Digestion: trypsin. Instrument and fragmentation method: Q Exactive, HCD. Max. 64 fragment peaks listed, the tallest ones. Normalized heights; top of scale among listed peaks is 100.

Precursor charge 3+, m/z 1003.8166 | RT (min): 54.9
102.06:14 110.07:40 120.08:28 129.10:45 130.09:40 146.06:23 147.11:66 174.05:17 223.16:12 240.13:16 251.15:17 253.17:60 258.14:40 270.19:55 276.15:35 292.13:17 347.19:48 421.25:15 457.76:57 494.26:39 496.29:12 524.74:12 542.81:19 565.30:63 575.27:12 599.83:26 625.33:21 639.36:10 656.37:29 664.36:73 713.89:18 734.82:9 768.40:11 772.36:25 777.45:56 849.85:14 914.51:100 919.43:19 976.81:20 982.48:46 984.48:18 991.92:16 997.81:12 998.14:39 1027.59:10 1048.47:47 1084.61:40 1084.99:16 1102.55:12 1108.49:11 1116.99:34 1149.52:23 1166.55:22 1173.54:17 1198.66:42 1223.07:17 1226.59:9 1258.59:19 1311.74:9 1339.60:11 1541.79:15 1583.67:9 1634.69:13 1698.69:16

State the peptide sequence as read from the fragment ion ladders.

The precursor at m/z 1003.8166, charge 3+, has a neutral mass of 3008.428 Da.

y ladder as read from the C-terminus, with water plus a proton (19.018) as the base:
y1 147.11: +128.09 = K
y2 276.15: +129.04 = E
y3 347.19: +71.04 = A
y4 494.26: +147.07 = F
y5 565.30: +71.04 = A
y6 664.36: +99.06 = V
y7 777.45: +113.09 = L/I
y8 914.51: +137.06 = H
y9 1027.59: +113.08 = L/I
y10 1084.61: +57.02 = G
y11 1198.66: +114.05 = N
y12 1311.74: +113.08 = L/I
y14 1541.79: +230.05 = a gap consistent with D + D
From the end of the y ladder to the whole peptide (MH+): 1467.65 = residues left unassigned

b ions: N-terminus first, starting mass one proton (1.007):
b2 270.19: +269.18 = a gap that fits L/I + R (order open)
b4 496.29: +226.10 = a gap that fits E + P (order open)
b5 625.33: +129.04 = E
b6 772.36: +147.03 = M(+15.99)
b7 919.43: +147.07 = F
b8 1048.47: +129.04 = E
b9 1149.52: +101.05 = T
b10 1339.60: +190.08 = W(+3.99)
b12 1583.67: +244.07 = a gap that fits D + E, or M(+15.99) + P (order open)
b13 1698.69: +115.02 = D

Joining the ladders at b 1339.60 and y 1541.79: 129.05 = E
Joining the ladders at b 1583.67 and y 1541.79: 115.02 = D

The steps fix <269.18><226.10>EM(ox)FETW(kyn)EDDLNGLHLVAFAEK, where a mass stands for residues that they leave open. L stands for leucine or isoleucine, which have the same mass.

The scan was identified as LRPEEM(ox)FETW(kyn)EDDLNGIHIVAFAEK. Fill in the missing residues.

The gap of 269.18 is LR, calculated 269.185.
The gap of 226.10 is PE, calculated 226.095.
The whole peptide comes to 3008.423 Da, against 3008.428 measured.

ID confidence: 90%
Peak identities: 102.06: imm(E) | 110.07: imm(H) | 120.08: imm(F) | 129.10: y1-H2O | 130.09: y1-NH3 | 147.11: y1 | 223.16: IH-CO internal | 240.13: b4-NH3²⁺ | 251.15: IH internal | 253.17: b2-NH3 | 258.14: y2-H2O | 270.19: b2 | 276.15: y2 | 292.13: TW(kyn) internal | 347.19: y3 | 421.25: GIHI internal | 457.76: y8²⁺ | 494.26: y4 | 496.29: b4 | 524.74: b8²⁺ | 542.81: y10²⁺ | 565.30: y5 | 575.27: b9²⁺ | 599.83: y11²⁺ | 625.33: b5 | 656.37: y12²⁺ | 664.36: y6 | 713.89: y13²⁺ | 734.82: b11²⁺ | 772.36: b6 | 777.45: y7 | 849.85: b13²⁺ | 914.51: y8 | 919.43: b7 | 982.48: parent-CH4SO³⁺ | 984.48: b8-CH4SO | 991.92: b16²⁺ | 997.81: parent-H2O³⁺ | 998.14: parent-NH3³⁺ | 1027.59: y9 | 1048.47: b8 | 1084.61: y10 | 1108.49: b18-NH3²⁺ | 1116.99: b18²⁺ | 1149.52: b9 | 1173.54: b19²⁺ | 1198.66: y11 | 1223.07: b20²⁺ | 1258.59: b21²⁺ | 1311.74: y12 | 1339.60: b10 | 1541.79: y14 | 1583.67: b12 | 1634.69: b13-CH4SO | 1698.69: b13